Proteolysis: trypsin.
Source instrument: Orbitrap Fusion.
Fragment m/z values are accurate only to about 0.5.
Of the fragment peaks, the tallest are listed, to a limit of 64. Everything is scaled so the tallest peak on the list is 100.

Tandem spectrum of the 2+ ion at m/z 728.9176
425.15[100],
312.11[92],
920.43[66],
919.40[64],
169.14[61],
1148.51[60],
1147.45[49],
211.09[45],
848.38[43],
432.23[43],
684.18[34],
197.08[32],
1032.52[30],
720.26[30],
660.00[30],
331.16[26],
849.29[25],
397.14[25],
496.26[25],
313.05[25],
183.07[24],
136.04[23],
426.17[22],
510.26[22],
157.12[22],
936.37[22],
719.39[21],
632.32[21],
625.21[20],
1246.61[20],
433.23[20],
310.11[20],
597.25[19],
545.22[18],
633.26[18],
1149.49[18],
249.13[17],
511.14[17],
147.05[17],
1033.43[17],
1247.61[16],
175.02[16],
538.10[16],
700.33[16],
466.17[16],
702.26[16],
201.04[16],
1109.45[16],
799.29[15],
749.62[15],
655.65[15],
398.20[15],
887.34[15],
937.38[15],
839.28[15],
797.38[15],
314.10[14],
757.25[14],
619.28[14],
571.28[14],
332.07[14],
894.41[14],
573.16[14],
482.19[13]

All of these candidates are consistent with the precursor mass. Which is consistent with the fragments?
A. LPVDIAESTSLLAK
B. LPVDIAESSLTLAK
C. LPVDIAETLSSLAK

Answer B: LPVDIAESSLTLAK.

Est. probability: 99%
Annotation:
ion	m/z
y1	147.05
a2	183.07
y2-NH3	201.04
b2	211.09
b3	310.11
y3	331.16
a4	397.14
b4	425.15
b4 13C	426.17
y4	432.23
a5	510.26
y5	545.22
y6	632.32
y7	719.39
a8	797.38
y8	848.38
y8 13C	849.29
b9-H2O	894.41
y9	919.40
y10	1032.52
y10 13C	1033.43
y11	1147.45
y12	1246.61
y12 13C	1247.61